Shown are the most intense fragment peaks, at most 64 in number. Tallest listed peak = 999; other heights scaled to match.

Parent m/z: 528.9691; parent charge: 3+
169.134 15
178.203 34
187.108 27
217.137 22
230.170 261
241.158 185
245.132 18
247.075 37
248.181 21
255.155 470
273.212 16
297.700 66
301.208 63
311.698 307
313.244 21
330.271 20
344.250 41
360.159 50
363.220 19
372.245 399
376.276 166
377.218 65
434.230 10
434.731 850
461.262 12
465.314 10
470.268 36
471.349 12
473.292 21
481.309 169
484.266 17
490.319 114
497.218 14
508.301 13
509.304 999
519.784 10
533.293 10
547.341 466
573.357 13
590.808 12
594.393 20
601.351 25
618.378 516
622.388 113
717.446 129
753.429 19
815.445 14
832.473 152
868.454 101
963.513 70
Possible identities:
1. [+229.1629]-AAHLMDVAGNK[+229.1629] (prob. 0.99)
Modified residues: a TMT 6/10/11-plex tag on the N-terminus and a TMT 6/10/11-plex tag on K11; Molecular formula: C63[13C]8H119N17[15N]2O19S; Calculated monoisotopic mass: 1583.8859 Da; Precursor error: -0.3 ppm; Explained intensity: 91%; Backbone bonds with an ion: 10 of 10; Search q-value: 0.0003
Peak assignments:
169.134 15 ?
178.203 34 ?
187.108 27 ?
217.137 22 int(LM-CO)
230.170 261 cleaved tag
241.158 185 ?
245.132 18 int(LM)
247.075 37 int(MD)
248.181 21 ?
255.155 470 b3^2+
273.212 16 a1
297.700 66 ?
301.208 63 b1
311.698 307 b4^2+
313.244 21 ?
330.271 20 ?
344.250 41 a2
360.159 50 int(LMD)
363.220 19 ?
372.245 399 b2
376.276 166 y1
377.218 65 b5^2+
434.230 10 ?
434.731 850 b6^2+
461.262 12 ?
465.314 10 ?
470.268 36 ?
471.349 12 ?
473.292 21 y2-NH3
481.309 169 a3
484.266 17 b7^2+
490.319 114 y2
497.218 14 int(HLMD)
508.301 13 ?
509.304 999 b3
519.784 10 b8^2+
533.293 10 ?
547.341 466 y3
573.357 13 ?
590.808 12 ?
594.393 20 a4
601.351 25 y4-NH3
618.378 516 y4
622.388 113 b4
717.446 129 y5
753.429 19 b5
815.445 14 y6-NH3
832.473 152 y6
868.454 101 b6
963.513 70 y7

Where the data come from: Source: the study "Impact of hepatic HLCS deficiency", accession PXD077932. The sample was taken from Mus musculus. Experimental condition: run type: fraction series; material: liver; genotype: Hlcs floxed; time: 24 h fasted; tmt mix: eGFP-injected control and iCre-injected Hlcs liver knockout; fraction: 8. Protease: trypsin. The measurements used Orbitrap Fusion Lumos as the mass spectrometer and HCD for fragmentation.